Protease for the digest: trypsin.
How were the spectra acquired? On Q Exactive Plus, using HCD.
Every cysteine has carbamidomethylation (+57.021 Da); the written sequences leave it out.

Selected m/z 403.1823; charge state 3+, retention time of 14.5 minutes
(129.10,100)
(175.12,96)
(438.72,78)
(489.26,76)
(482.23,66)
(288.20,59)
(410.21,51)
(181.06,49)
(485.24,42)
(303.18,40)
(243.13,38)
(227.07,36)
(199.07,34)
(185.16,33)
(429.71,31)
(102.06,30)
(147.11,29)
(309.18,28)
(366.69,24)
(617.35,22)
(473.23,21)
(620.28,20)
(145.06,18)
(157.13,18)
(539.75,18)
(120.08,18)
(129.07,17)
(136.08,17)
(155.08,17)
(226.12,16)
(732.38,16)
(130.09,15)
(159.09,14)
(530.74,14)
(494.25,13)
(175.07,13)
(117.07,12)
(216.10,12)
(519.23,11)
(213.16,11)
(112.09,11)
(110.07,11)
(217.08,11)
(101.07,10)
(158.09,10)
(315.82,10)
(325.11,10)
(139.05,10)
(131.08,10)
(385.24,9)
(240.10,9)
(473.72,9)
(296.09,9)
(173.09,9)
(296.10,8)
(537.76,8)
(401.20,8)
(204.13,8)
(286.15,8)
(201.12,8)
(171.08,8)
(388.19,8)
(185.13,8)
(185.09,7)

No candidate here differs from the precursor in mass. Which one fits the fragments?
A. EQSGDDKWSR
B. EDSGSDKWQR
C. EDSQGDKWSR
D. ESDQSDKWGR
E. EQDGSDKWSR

Choice B (EDSGSDKWQR).

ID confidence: firm
Fragment assignments: 101.07 is immonium Q | 102.06 is a1 | 112.09 is immonium R-NH3 | 117.07 is SG-CO internal | 145.06 is SG internal | 158.09 is y1-NH3 | 159.09 is immonium W | 175.12 is y1 | 217.08 is a2 | 227.07 is b2-H2O | 286.15 is y2-NH3 | 303.18 is y2 | 309.18 is y4 2+ | 366.69 is y5 2+ | 401.20 is y6-H2O 2+ | 410.21 is y6 2+ | 429.71 is y7-H2O 2+ | 438.72 is y7 2+ | 473.23 is y8-H2O 2+ | 473.72 is y8-NH3 2+ | 482.23 is y8 2+ | 489.26 is y3 | 530.74 is y9-H2O 2+ | 539.75 is y9 2+ | 617.35 is y4 | 732.38 is y5